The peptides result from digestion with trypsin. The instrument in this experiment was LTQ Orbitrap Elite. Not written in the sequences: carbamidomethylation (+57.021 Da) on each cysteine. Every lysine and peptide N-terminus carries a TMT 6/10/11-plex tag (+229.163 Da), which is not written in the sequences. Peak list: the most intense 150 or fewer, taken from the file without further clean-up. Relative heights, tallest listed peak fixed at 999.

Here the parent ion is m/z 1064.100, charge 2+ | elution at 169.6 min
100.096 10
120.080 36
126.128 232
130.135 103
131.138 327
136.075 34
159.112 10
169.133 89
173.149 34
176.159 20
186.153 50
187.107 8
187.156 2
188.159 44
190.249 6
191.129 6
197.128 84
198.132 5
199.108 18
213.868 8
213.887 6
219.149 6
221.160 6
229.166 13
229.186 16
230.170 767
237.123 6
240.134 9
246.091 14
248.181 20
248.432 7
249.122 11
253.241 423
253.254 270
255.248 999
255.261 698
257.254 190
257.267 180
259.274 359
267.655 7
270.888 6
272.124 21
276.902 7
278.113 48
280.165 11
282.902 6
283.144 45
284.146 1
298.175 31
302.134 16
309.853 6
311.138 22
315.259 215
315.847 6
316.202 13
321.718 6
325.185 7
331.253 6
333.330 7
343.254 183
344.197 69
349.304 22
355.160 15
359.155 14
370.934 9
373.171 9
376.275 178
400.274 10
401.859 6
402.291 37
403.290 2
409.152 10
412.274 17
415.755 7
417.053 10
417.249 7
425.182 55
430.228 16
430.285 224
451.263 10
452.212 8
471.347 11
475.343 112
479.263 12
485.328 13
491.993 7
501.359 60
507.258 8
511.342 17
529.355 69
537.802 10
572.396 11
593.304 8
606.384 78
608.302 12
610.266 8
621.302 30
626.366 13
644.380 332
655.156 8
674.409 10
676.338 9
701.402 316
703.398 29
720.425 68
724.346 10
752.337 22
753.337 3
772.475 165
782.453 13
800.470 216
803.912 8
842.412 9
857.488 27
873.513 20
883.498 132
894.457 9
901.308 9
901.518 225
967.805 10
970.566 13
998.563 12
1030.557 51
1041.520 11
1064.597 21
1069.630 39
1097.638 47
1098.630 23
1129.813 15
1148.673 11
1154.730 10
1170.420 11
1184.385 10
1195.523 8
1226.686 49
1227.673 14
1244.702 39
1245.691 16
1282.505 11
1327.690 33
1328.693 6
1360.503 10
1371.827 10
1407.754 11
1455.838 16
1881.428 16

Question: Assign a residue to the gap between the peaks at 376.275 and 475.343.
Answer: The peaks are 99.068 apart, matching valine (V) with residue mass 99.068.

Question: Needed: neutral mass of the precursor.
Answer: Applying (m/z − 1.00728) × 2 yields 2126.185 Da.

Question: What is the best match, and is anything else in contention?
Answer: ISVDGVTPVFYNMVK - 0.99

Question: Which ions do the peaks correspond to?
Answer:
230.170 cleaved tag
644.380 b4
131.138 reporter ion
701.402 b5
126.128 reporter ion
901.518 b7
430.285 b2
800.470 b6
315.259 a1
343.254 b1
376.275 y1
772.475 a6
475.343 y2
130.135 reporter ion
606.384 y3
344.197 internal PVF
529.355 b3
720.425 y4
501.359 a3
425.182 internal FYN
1030.557 y6
1226.686 y8
1097.638 b9
1244.702 b10
402.291 a2
120.080 F immonium
136.075 Y immonium
298.175 internal VTP
621.302 internal PVFYN
703.398 y4-NH3
752.337 internal PVFYNM
272.124 internal VDG
412.274 b2-H2O
511.342 b3-H2O
302.134 internal SVD
359.155 internal SVDG
782.453 b6-H2O
626.366 b4-H2O
998.563 b8
280.165 internal VTP-H2O
409.152 internal YNM
373.171 internal DGVT
507.258 internal PVFY
753.337 internal PVFYNM isotope

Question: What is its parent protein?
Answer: Cathepsin D (MGAL_10B023626, A0A8B6D4C8), residues 185 to 199.

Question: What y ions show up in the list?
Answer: y1, y2, y3, y4, y6 and y8.

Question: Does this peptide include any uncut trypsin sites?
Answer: The peptide contains none.